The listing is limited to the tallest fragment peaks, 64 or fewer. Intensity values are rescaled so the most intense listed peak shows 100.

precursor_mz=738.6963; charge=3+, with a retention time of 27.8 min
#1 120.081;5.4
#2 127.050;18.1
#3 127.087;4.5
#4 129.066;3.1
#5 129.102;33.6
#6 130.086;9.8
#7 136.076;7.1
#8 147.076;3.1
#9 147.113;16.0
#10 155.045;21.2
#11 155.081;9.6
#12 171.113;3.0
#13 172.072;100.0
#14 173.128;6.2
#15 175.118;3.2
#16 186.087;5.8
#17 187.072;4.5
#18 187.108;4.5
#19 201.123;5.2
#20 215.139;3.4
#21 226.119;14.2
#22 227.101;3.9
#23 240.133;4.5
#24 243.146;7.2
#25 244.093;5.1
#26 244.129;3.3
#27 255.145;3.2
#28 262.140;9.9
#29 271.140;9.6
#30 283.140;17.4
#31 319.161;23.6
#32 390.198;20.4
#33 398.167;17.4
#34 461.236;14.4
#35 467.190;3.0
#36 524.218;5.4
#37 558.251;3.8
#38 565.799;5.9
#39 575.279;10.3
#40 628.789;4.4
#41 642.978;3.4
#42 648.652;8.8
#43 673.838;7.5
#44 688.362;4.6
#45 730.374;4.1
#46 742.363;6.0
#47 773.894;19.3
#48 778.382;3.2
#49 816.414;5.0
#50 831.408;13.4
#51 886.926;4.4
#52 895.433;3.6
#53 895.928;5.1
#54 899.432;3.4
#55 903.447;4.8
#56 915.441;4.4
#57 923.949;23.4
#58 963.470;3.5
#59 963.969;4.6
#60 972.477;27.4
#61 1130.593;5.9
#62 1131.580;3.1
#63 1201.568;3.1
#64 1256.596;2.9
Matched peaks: 172.072 (b2) | 129.102 (y1-H2O) | 972.477 (y20²⁺) | 319.161 (y3) | 923.949 (y19²⁺) | 155.045 (b2-NH3) | 390.198 (y4) | 773.894 (y16²⁺) | 283.140 (PGQ internal) | 398.167 (PGQD internal) | 147.113 (y1) | 461.236 (y5) | 831.408 (y17²⁺) | 575.279 (y6) | 262.140 (y2) | 130.086 (y1-NH3) | 271.140 (b3) | 155.081 (PG internal) | 648.652 (y20³⁺) | 673.838 (y14²⁺) | 243.146 (a3) | 173.128 (SL-CO internal) | 565.799 (y12²⁺) | 1130.593 (y12) | 186.087 (GQ internal) | 201.123 (SL internal) | 244.093 (QD internal) | 895.928 (y18²⁺ isotope) | 816.414 (y9) | 903.447 (y10) | 963.969 (y20-NH3²⁺) | 688.362 (y7) | 127.087 (PG-CO internal) | 886.926 (y18-NH3²⁺) | 915.441 (y19-NH3²⁺) | 730.374 (y15²⁺) | 558.251 (y6-NH3) | 895.433 (y18²⁺) | 963.470 (y20-H2O²⁺) | 215.139 (LT internal) | 244.129 (y2-H2O) | 129.066 (GA internal)
Best match: GNVPGQDSLTDRASGALNAAGDK - firm
Intensity explained: 82%; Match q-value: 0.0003; From protein: Ras-related protein RSR1 (CC77DRAFT_1032527, A0A177DJC7); Location: 226-248

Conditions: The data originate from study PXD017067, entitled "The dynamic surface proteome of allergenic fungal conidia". Sample conditions: organism: Alternaria alternata; material: resting conidia. Digestion protease: trypsin. Measured on Q Exactive.